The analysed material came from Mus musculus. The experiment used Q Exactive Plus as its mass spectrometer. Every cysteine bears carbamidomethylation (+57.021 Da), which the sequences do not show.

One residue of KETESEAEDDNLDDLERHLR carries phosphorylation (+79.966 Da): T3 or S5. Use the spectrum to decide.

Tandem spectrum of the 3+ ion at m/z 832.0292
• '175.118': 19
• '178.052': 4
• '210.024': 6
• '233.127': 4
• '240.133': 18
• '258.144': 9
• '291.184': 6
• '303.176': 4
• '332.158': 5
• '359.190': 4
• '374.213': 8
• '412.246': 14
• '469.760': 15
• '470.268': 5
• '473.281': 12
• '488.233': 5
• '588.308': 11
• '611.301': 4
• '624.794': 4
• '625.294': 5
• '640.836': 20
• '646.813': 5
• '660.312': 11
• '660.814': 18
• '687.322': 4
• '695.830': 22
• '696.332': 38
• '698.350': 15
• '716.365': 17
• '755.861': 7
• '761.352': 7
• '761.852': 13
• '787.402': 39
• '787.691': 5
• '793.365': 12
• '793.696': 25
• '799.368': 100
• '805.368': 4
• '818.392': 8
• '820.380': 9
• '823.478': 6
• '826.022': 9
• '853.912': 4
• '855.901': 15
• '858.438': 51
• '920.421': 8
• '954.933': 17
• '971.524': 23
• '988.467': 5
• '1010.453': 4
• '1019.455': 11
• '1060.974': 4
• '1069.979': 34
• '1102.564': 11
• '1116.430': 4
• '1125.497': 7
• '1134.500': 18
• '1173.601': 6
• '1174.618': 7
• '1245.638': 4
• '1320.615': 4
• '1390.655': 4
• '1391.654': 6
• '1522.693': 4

The peptide is KETES[Phospho]EAEDDNLDDLERHLR, with the modification on S5. Putting the modification on S5 matches b3 at 359.190 and b4 at 488.233; putting it on T3 does not.

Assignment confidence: very strong
Fragment ions:
175.12	y1
240.13	b2-H2O
258.14	b2
291.18	y4++
359.19	b3
412.25	y6++
469.76	y7++
470.27	y7++ iso1
488.23	b4
640.84	y10++
698.35	y11++
755.86	y12++
799.37	p-H3PO4+++
820.38	y13++
823.48	y6
826.02	p-H2O+++
855.90	y14++
920.42	y15++
954.93	y16-H3PO4++
1019.46	y17-H3PO4++
1069.98	y18-H3PO4++
1116.43	b10-H3PO4
1134.50	y19-H3PO4++